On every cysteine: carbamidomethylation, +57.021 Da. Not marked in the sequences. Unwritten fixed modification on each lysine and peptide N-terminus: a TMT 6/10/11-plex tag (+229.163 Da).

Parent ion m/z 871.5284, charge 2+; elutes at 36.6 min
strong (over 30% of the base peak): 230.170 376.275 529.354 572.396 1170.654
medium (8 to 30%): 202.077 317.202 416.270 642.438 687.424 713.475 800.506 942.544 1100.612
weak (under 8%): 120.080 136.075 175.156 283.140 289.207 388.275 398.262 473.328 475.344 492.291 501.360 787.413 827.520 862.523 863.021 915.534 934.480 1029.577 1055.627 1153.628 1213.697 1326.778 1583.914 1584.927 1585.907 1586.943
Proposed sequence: SVLLANDIDPVK (prob. 99%)
Modifications: only the fixed ones
Elemental formula: C73[13C]8H138N16[15N]2O23
Calculated monoisotopic mass: 1741.0391 Da
Precursor error: +1.8 ppm
Share of listed intensity explained: 86%
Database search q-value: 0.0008
Stretches of unproven order: none
What each peak is:
* 230.170 = intact tag
* 289.207 = a1
* 317.202 = b1
* 376.275 = y1
* 388.275 = a2
* 398.262 = b2-H2O
* 416.270 = b2
* 475.344 = y2
* 501.360 = a3
* 529.354 = b3
* 572.396 = y3
* 642.438 = b4
* 687.424 = y4
* 713.475 = b5
* 800.506 = y5
* 827.520 = b6
* 862.523 = precursor-H2O^2
* 863.021 = precursor-H2O^2 iso1
* 915.534 = y6
* 942.544 = b7
* 1029.577 = y7
* 1055.627 = b8
* 1100.612 = y8
* 1153.628 = b9-NH3
* 1170.654 = b9
* 1213.697 = y9
* 1326.778 = y10

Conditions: The sample was prepared from Chryseobacterium sp. P567. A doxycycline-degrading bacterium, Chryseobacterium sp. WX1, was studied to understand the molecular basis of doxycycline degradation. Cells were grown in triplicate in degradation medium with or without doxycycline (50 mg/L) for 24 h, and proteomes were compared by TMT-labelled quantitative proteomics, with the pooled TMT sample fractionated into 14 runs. Sample details: strain: WX1; material: cells; time: 24 h; medium: doxycycline degradation medium. The digestion used trypsin. Acquired on Orbitrap Exploris 480 with HCD.